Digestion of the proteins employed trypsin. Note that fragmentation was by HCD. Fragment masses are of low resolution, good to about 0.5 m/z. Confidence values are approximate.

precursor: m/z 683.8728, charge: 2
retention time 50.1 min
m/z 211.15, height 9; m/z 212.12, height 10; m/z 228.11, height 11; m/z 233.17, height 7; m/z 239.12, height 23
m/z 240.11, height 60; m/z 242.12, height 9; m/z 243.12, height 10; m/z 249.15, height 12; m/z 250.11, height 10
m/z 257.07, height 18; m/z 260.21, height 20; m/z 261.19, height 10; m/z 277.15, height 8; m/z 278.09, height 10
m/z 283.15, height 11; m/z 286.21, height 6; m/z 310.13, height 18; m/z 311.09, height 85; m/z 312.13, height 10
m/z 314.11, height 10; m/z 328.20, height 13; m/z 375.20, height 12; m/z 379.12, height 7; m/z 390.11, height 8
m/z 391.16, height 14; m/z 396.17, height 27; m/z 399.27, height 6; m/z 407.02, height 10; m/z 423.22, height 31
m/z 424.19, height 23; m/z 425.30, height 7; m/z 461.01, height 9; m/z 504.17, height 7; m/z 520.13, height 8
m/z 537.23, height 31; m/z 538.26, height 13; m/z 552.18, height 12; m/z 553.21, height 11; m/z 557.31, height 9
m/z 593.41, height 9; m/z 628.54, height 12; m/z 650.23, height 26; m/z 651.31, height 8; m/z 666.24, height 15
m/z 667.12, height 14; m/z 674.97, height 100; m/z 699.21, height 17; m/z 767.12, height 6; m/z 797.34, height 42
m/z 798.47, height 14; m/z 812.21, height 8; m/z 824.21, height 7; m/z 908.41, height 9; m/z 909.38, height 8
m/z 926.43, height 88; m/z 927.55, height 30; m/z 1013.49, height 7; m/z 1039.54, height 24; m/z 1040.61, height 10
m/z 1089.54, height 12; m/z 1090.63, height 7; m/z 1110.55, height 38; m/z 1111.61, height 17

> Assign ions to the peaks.
239.12 = b2-H2O | 240.11 = b2-NH3 | 242.12 = y2-H2O | 243.12 = y2-NH3 | 257.07 = b2 | 260.21 = y2 | 310.13 = b3-H2O | 311.09 = b3-NH3 | 328.20 = b3 | 399.27 = y6(2+) | 423.22 = y3 | 537.23 = y4 | 538.26 = y4 M+1 | 552.18 = b5-H2O | 650.23 = y5 | 651.31 = y5 M+1 | 674.97 = precursor-H2O(2+) | 699.21 = b6-H2O | 797.34 = y6 | 798.47 = y6 M+1 | 908.41 = y7-H2O | 926.43 = y7 | 927.55 = y7 M+1 | 1039.54 = y8 | 1040.61 = y8 M+1 | 1089.54 = b9-H2O | 1090.63 = b9-H2O M+1 | 1110.55 = y9 | 1111.61 = y9 M+1

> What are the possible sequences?
QQAIEFINYLK (near certain, 99%)

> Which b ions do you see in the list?
b2 and b3.

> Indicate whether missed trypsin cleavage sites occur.
No, none.

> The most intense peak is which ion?
m/z 674.97 represents precursor-H2O(2+), namely the whole peptide after loss of water.

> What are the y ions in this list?
y2, y3, y4, y5, y6, y7, y8 and y9.